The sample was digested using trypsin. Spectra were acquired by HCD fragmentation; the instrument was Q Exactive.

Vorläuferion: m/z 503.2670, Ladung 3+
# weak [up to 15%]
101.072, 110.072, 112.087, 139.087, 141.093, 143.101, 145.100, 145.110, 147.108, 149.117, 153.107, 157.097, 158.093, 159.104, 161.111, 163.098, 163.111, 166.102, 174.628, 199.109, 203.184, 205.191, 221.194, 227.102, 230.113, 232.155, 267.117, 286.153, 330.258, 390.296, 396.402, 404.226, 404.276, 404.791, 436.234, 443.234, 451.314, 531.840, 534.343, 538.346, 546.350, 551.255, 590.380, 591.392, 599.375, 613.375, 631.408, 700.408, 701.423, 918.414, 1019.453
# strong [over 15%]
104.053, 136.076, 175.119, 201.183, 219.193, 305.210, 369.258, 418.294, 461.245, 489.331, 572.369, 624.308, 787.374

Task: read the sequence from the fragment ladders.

A neutral mass of 1506.779 Da follows from the precursor at m/z 503.2670 with charge 3+.

Start at 19.018 (water plus a proton) and follow the y series from the C-terminus:
y1 175.119: +156.101 = R
y3 404.226: +229.107 = a gap that fits Q + T (order open)
y4 461.245: +57.019 = G
y5 624.308: +163.063 = Y
y6 787.374: +163.066 = Y
y7 918.414: +131.040 = M
y8 1019.453: +101.039 = T
How far from the last y ion to MH+? 488.33 = a gap that fits A + L/I, after taking off the terminal +304.21 (order open)

Starting from a proton (1.007), the b series reads from the N-terminus:
b1 418.294: +417.287 = L/I with the terminal +304.21
b2 489.331: +71.037 = A
b3 590.380: +101.049 = T

What the steps support is [iTRAQ8plex]-LATMYYG[229.107 Da]R; they leave the rest open. Any L could be I.

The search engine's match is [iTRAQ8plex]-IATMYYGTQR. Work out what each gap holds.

229.107 Da is TQ, whose residues add up to 229.106.
Whole peptide: calculated 1506.781 Da, measured 1506.779.

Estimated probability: 0.99
Assigned peaks: 136.076 Y immonium, 418.294 b1, 175.119 y1, 624.308 y5, 461.245 y4, 572.369 b3-H2O, 104.053 M immonium, 787.374 y6, 489.331 b2, 305.210 tag ion, 590.380 b3, 918.414 y7, 112.087 R-NH3 immonium, 158.093 y1-NH3, 101.072 Q immonium, 286.153 y2-NH3, 443.234 y4-H2O, 390.296 a1, 404.226 y3, 1019.453 y8, 230.113 internal-TQ